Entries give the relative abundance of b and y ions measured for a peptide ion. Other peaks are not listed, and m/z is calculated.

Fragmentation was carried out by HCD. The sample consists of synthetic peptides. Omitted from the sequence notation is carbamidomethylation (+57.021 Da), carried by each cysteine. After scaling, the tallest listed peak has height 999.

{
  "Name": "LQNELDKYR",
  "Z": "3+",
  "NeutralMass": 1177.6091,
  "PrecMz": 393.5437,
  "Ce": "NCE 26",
  "peakList": [
  {"mz": 175.119, "int": 133, "ann": "y1"},
  {"mz": 233.642, "int": 33, "ann": "y3^2"},
  {"mz": 242.150, "int": 166, "ann": "b2"},
  {"mz": 291.156, "int": 33, "ann": "y4^2"},
  {"mz": 338.182, "int": 300, "ann": "y2"},
  {"mz": 347.698, "int": 133, "ann": "y5^2"},
  {"mz": 412.219, "int": 133, "ann": "y6^2"},
  {"mz": 466.277, "int": 433, "ann": "y3"},
  {"mz": 469.241, "int": 999, "ann": "y7^2"},
  {"mz": 485.235, "int": 67, "ann": "b4"},
  {"mz": 533.270, "int": 633, "ann": "y8^2"},
  {"mz": 581.304, "int": 599, "ann": "y4"},
  {"mz": 694.388, "int": 466, "ann": "y5"},
  {"mz": 823.431, "int": 166, "ann": "y6"},
  {"mz": 937.474, "int": 67, "ann": "y7"}
]
}

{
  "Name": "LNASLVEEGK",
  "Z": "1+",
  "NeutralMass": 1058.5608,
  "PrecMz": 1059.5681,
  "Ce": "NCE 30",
  "peakList": [
  {"mz": 147.113, "int": 80, "ann": "y1"},
  {"mz": 204.134, "int": 200, "ann": "y2"},
  {"mz": 228.134, "int": 240, "ann": "b2"},
  {"mz": 299.171, "int": 270, "ann": "b3"},
  {"mz": 333.177, "int": 300, "ann": "y3"},
  {"mz": 386.203, "int": 370, "ann": "b4"},
  {"mz": 462.219, "int": 999, "ann": "y4"},
  {"mz": 499.287, "int": 300, "ann": "b5"},
  {"mz": 561.288, "int": 999, "ann": "y5"},
  {"mz": 598.356, "int": 170, "ann": "b6"},
  {"mz": 674.372, "int": 250, "ann": "y6"},
  {"mz": 761.404, "int": 290, "ann": "y7"},
  {"mz": 832.441, "int": 300, "ann": "y8"},
  {"mz": 856.441, "int": 190, "ann": "b8"},
  {"mz": 946.484, "int": 180, "ann": "y9"}
]
}

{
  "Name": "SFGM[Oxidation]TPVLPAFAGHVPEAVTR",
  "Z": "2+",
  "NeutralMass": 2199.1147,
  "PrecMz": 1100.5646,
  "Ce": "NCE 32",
  "peakList": [
  {"mz": 175.119, "int": 60, "ann": "y1"},
  {"mz": 235.108, "int": 10, "ann": "b2"},
  {"mz": 276.167, "int": 30, "ann": "y2"},
  {"mz": 292.129, "int": 80, "ann": "b3"},
  {"mz": 439.165, "int": 60, "ann": "b4"},
  {"mz": 446.272, "int": 60, "ann": "y4"},
  {"mz": 540.212, "int": 50, "ann": "b5"},
  {"mz": 575.315, "int": 10, "ann": "y5"},
  {"mz": 672.367, "int": 410, "ann": "y6"},
  {"mz": 676.359, "int": 160, "ann": "y13^2"},
  {"mz": 732.902, "int": 60, "ann": "y14^2"},
  {"mz": 736.333, "int": 40, "ann": "b7"},
  {"mz": 771.436, "int": 90, "ann": "y7"},
  {"mz": 813.411, "int": 20, "ann": "b16^2"},
  {"mz": 830.962, "int": 150, "ann": "y16^2"},
  {"mz": 849.417, "int": 50, "ann": "b8"},
  {"mz": 881.486, "int": 20, "ann": "y17^2"},
  {"mz": 908.495, "int": 50, "ann": "y8"},
  {"mz": 965.516, "int": 120, "ann": "y9"},
  {"mz": 983.514, "int": 20, "ann": "y19^2"},
  {"mz": 1036.553, "int": 130, "ann": "y10"},
  {"mz": 1183.622, "int": 80, "ann": "y11"},
  {"mz": 1254.659, "int": 50, "ann": "y12"},
  {"mz": 1351.712, "int": 999, "ann": "y13"},
  {"mz": 1429.693, "int": 30, "ann": "b14"},
  {"mz": 1464.796, "int": 170, "ann": "y14"},
  {"mz": 1528.762, "int": 30, "ann": "b15"},
  {"mz": 1563.864, "int": 30, "ann": "y15"},
  {"mz": 1660.917, "int": 240, "ann": "y16"},
  {"mz": 1761.965, "int": 40, "ann": "y17"}
]
}

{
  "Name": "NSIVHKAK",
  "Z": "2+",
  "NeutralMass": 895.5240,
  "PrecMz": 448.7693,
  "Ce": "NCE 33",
  "peakList": [
  {"mz": 147.113, "int": 310, "ann": "y1"},
  {"mz": 202.082, "int": 569, "ann": "b2"},
  {"mz": 218.150, "int": 220, "ann": "y2"},
  {"mz": 242.156, "int": 50, "ann": "y4^2"},
  {"mz": 276.150, "int": 20, "ann": "b5^2"},
  {"mz": 291.690, "int": 120, "ann": "y5^2"},
  {"mz": 315.166, "int": 320, "ann": "b3"},
  {"mz": 346.245, "int": 480, "ann": "y3"},
  {"mz": 348.232, "int": 110, "ann": "y6^2"},
  {"mz": 391.748, "int": 260, "ann": "y7^2"},
  {"mz": 414.235, "int": 50, "ann": "b4"},
  {"mz": 483.304, "int": 829, "ann": "y4"},
  {"mz": 551.294, "int": 40, "ann": "b5"},
  {"mz": 582.372, "int": 999, "ann": "y5"},
  {"mz": 679.389, "int": 40, "ann": "b6"},
  {"mz": 695.456, "int": 380, "ann": "y6"},
  {"mz": 750.426, "int": 50, "ann": "b7"},
  {"mz": 782.488, "int": 170, "ann": "y7"}
]
}

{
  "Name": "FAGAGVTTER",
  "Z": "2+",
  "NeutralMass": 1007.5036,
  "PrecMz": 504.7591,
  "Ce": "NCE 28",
  "peakList": [
  {"mz": 175.119, "int": 30, "ann": "y1"},
  {"mz": 219.113, "int": 350, "ann": "b2"},
  {"mz": 276.134, "int": 240, "ann": "b3"},
  {"mz": 304.162, "int": 10, "ann": "y2"},
  {"mz": 347.171, "int": 60, "ann": "b4"},
  {"mz": 395.706, "int": 20, "ann": "y8^2"},
  {"mz": 404.193, "int": 20, "ann": "b5"},
  {"mz": 405.209, "int": 40, "ann": "y3"},
  {"mz": 431.225, "int": 30, "ann": "y9^2"},
  {"mz": 503.261, "int": 30, "ann": "b6"},
  {"mz": 506.257, "int": 280, "ann": "y4"},
  {"mz": 605.325, "int": 90, "ann": "y5"},
  {"mz": 662.347, "int": 490, "ann": "y6"},
  {"mz": 733.384, "int": 130, "ann": "y7"},
  {"mz": 790.405, "int": 999, "ann": "y8"},
  {"mz": 861.442, "int": 230, "ann": "y9"}
]
}

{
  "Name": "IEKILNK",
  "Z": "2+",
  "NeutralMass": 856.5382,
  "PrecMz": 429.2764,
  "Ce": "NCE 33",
  "peakList": [
  {"mz": 147.113, "int": 370, "ann": "y1"},
  {"mz": 243.134, "int": 330, "ann": "b2"},
  {"mz": 261.156, "int": 639, "ann": "y2"},
  {"mz": 308.213, "int": 90, "ann": "y5^2"},
  {"mz": 356.224, "int": 40, "ann": "b6^2"},
  {"mz": 371.229, "int": 340, "ann": "b3"},
  {"mz": 372.734, "int": 110, "ann": "y6^2"},
  {"mz": 374.240, "int": 749, "ann": "y3"},
  {"mz": 484.313, "int": 320, "ann": "b4"},
  {"mz": 487.324, "int": 629, "ann": "y4"},
  {"mz": 597.397, "int": 140, "ann": "b5"},
  {"mz": 615.419, "int": 999, "ann": "y5"},
  {"mz": 711.440, "int": 20, "ann": "b6"},
  {"mz": 744.461, "int": 849, "ann": "y6"}
]
}

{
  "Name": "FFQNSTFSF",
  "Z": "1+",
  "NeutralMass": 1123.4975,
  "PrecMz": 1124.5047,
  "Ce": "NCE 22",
  "peakList": [
  {"mz": 253.118, "int": 20, "ann": "y2"},
  {"mz": 295.144, "int": 80, "ann": "b2"},
  {"mz": 400.187, "int": 60, "ann": "y3"},
  {"mz": 423.203, "int": 330, "ann": "b3"},
  {"mz": 501.234, "int": 60, "ann": "y4"},
  {"mz": 537.246, "int": 619, "ann": "b4"},
  {"mz": 588.266, "int": 90, "ann": "y5"},
  {"mz": 624.278, "int": 659, "ann": "b5"},
  {"mz": 702.309, "int": 380, "ann": "y6"},
  {"mz": 725.325, "int": 629, "ann": "b6"},
  {"mz": 830.368, "int": 529, "ann": "y7"},
  {"mz": 872.394, "int": 999, "ann": "b7"},
  {"mz": 959.426, "int": 639, "ann": "b8"},
  {"mz": 977.436, "int": 60, "ann": "y8"}
]
}

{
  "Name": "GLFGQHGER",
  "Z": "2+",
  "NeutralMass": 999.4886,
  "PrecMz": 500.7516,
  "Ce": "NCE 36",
  "peakList": [
  {"mz": 171.113, "int": 180, "ann": "b2"},
  {"mz": 175.119, "int": 280, "ann": "y1"},
  {"mz": 249.625, "int": 170, "ann": "y4^2"},
  {"mz": 304.162, "int": 40, "ann": "y2"},
  {"mz": 313.654, "int": 20, "ann": "y5^2"},
  {"mz": 318.181, "int": 40, "ann": "b3"},
  {"mz": 342.165, "int": 260, "ann": "y6^2"},
  {"mz": 361.183, "int": 420, "ann": "y3"},
  {"mz": 375.203, "int": 20, "ann": "b4"},
  {"mz": 415.699, "int": 430, "ann": "y7^2"},
  {"mz": 472.241, "int": 30, "ann": "y8^2"},
  {"mz": 498.242, "int": 609, "ann": "y4"},
  {"mz": 626.300, "int": 190, "ann": "y5"},
  {"mz": 640.320, "int": 10, "ann": "b6"},
  {"mz": 683.322, "int": 999, "ann": "y6"},
  {"mz": 830.390, "int": 769, "ann": "y7"}
]
}

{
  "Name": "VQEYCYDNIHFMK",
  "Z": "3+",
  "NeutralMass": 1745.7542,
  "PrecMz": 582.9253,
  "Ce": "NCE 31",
  "peakList": [
  {"mz": 147.113, "int": 480, "ann": "y1"},
  {"mz": 228.134, "int": 999, "ann": "b2"},
  {"mz": 278.153, "int": 400, "ann": "y2"},
  {"mz": 281.644, "int": 50, "ann": "y4^2"},
  {"mz": 338.186, "int": 10, "ann": "y5^2"},
  {"mz": 357.177, "int": 260, "ann": "b3"},
  {"mz": 395.207, "int": 30, "ann": "y6^2"},
  {"mz": 425.222, "int": 739, "ann": "y3"},
  {"mz": 452.721, "int": 70, "ann": "y7^2"},
  {"mz": 520.240, "int": 50, "ann": "b4"},
  {"mz": 534.253, "int": 230, "ann": "y8^2"},
  {"mz": 562.281, "int": 859, "ann": "y4"},
  {"mz": 614.268, "int": 619, "ann": "y9^2"},
  {"mz": 675.365, "int": 190, "ann": "y5"},
  {"mz": 695.800, "int": 300, "ann": "y10^2"},
  {"mz": 760.321, "int": 220, "ann": "y11^2"},
  {"mz": 789.408, "int": 360, "ann": "y6"},
  {"mz": 904.435, "int": 689, "ann": "y7"},
  {"mz": 958.361, "int": 20, "ann": "b7"},
  {"mz": 1067.498, "int": 739, "ann": "y8"},
  {"mz": 1227.529, "int": 320, "ann": "y9"},
  {"mz": 1390.592, "int": 50, "ann": "y10"}
]
}

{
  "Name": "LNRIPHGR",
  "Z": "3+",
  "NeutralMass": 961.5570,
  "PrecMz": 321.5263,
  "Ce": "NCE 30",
  "peakList": [
  {"mz": 175.119, "int": 290, "ann": "y1"},
  {"mz": 185.103, "int": 70, "ann": "y3^2"},
  {"mz": 192.621, "int": 80, "ann": "b3^2"},
  {"mz": 228.134, "int": 30, "ann": "b2"},
  {"mz": 232.140, "int": 440, "ann": "y2"},
  {"mz": 233.630, "int": 110, "ann": "y4^2"},
  {"mz": 249.163, "int": 10, "ann": "b4^2"},
  {"mz": 368.222, "int": 130, "ann": "y6^2"},
  {"mz": 369.199, "int": 450, "ann": "y3"},
  {"mz": 384.235, "int": 509, "ann": "b3"},
  {"mz": 425.244, "int": 999, "ann": "y7^2"},
  {"mz": 466.252, "int": 649, "ann": "y4"},
  {"mz": 497.319, "int": 140, "ann": "b4"},
  {"mz": 579.336, "int": 100, "ann": "y5"}
]
}

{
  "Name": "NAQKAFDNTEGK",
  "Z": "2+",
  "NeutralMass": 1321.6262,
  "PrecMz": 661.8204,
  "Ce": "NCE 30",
  "peakList": [
  {"mz": 147.113, "int": 270, "ann": "y1"},
  {"mz": 186.087, "int": 180, "ann": "b2"},
  {"mz": 204.134, "int": 460, "ann": "y2"},
  {"mz": 314.146, "int": 410, "ann": "b3"},
  {"mz": 333.177, "int": 120, "ann": "y3"},
  {"mz": 434.225, "int": 90, "ann": "y4"},
  {"mz": 442.241, "int": 30, "ann": "b4"},
  {"mz": 505.251, "int": 90, "ann": "y9^2"},
  {"mz": 513.278, "int": 130, "ann": "b5"},
  {"mz": 548.267, "int": 320, "ann": "y5"},
  {"mz": 569.280, "int": 170, "ann": "y10^2"},
  {"mz": 604.799, "int": 210, "ann": "y11^2"},
  {"mz": 660.346, "int": 50, "ann": "b6"},
  {"mz": 663.294, "int": 200, "ann": "y6"},
  {"mz": 775.373, "int": 170, "ann": "b7"},
  {"mz": 810.363, "int": 390, "ann": "y7"},
  {"mz": 881.400, "int": 999, "ann": "y8"},
  {"mz": 1009.495, "int": 679, "ann": "y9"},
  {"mz": 1137.553, "int": 110, "ann": "y10"}
]
}

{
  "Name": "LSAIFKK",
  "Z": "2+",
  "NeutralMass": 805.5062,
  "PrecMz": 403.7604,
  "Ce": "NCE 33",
  "peakList": [
  {"mz": 147.113, "int": 400, "ann": "y1"},
  {"mz": 201.123, "int": 240, "ann": "b2"},
  {"mz": 268.184, "int": 40, "ann": "y4^2"},
  {"mz": 272.160, "int": 400, "ann": "b3"},
  {"mz": 275.208, "int": 480, "ann": "y2"},
  {"mz": 303.702, "int": 30, "ann": "y5^2"},
  {"mz": 347.218, "int": 110, "ann": "y6^2"},
  {"mz": 422.276, "int": 539, "ann": "y3"},
  {"mz": 535.360, "int": 290, "ann": "y4"},
  {"mz": 606.397, "int": 509, "ann": "y5"},
  {"mz": 693.429, "int": 999, "ann": "y6"}
]
}

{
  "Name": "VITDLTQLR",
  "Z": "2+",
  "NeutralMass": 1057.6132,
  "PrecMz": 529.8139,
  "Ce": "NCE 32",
  "peakList": [
  {"mz": 175.119, "int": 70, "ann": "y1"},
  {"mz": 213.160, "int": 150, "ann": "b2"},
  {"mz": 288.203, "int": 50, "ann": "y2"},
  {"mz": 314.207, "int": 20, "ann": "b3"},
  {"mz": 416.262, "int": 30, "ann": "y3"},
  {"mz": 429.234, "int": 20, "ann": "b4"},
  {"mz": 517.309, "int": 140, "ann": "y4"},
  {"mz": 630.393, "int": 220, "ann": "y5"},
  {"mz": 745.420, "int": 180, "ann": "y6"},
  {"mz": 846.468, "int": 999, "ann": "y7"},
  {"mz": 959.552, "int": 50, "ann": "y8"}
]
}